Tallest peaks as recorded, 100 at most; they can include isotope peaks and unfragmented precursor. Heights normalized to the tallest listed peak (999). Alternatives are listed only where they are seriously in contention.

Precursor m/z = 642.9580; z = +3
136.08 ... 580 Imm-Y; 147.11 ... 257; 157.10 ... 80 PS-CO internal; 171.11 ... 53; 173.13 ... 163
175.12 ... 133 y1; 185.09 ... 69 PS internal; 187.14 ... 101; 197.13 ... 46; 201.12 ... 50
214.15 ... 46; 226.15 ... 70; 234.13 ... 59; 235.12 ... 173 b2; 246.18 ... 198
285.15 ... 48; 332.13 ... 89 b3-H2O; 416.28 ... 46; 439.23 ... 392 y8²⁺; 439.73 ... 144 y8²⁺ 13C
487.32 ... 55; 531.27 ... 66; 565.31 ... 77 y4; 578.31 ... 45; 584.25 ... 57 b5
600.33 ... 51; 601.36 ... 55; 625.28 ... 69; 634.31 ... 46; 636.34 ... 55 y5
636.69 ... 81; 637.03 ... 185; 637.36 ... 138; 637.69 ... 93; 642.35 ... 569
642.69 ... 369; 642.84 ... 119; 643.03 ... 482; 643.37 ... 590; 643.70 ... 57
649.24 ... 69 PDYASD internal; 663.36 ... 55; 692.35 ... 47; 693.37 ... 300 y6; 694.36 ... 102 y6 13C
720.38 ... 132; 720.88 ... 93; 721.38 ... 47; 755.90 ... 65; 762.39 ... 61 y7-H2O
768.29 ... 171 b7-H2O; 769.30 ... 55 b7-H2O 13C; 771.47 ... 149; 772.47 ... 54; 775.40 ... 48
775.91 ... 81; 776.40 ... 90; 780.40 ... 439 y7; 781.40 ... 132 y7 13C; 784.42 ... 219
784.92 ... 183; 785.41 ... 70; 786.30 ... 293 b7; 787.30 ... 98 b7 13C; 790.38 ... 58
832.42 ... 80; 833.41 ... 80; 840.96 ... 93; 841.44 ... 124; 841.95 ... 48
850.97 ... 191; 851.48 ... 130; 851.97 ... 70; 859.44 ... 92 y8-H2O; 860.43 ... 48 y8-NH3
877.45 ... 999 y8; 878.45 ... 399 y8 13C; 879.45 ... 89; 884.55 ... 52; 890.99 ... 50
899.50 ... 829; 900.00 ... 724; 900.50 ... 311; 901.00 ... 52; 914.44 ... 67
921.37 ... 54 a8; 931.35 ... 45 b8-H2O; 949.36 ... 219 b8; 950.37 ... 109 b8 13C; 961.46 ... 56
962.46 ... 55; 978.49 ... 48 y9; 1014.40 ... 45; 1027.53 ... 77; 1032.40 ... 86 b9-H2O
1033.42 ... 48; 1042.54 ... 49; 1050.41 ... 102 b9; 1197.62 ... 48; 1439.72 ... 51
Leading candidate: HPDYASDYTPSGANLYR, probability 0.99
Formula: C85H119N23O29
Theoretical neutral mass: 1925.8544 Da
Precursor mass error: -1.2 ppm
Intensity explained: 39%
Bond coverage: 10 of 16
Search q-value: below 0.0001
Neutral mass: 1925.852 Da
Residues whose order the peaks leave open: H1-P2, D3-A5, S6-D7, N14-Y16
Another precursor seems to contribute: KPGMTREELIGINAGIVK [z=3] - 147.11 = y1, 226.15 = b2, 246.18 = y2, 416.28 = y4, 487.32 = y5, 601.36 = y6, 771.47 = y8, 884.55 = y9

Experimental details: The sample derives from Maribacter sp. MAR_2009_72. Sample details: strain: MAR_2009_72 (DSM 29384); material: cells; medium: HaHa_100V with 0.3 g/L casamino acids; treatment: galactose; dose: 2 g/L; time: harvest at OD600 0.25. Digestion protease: trypsin. Note that the data were acquired on Q Exactive HF with HCD fragmentation.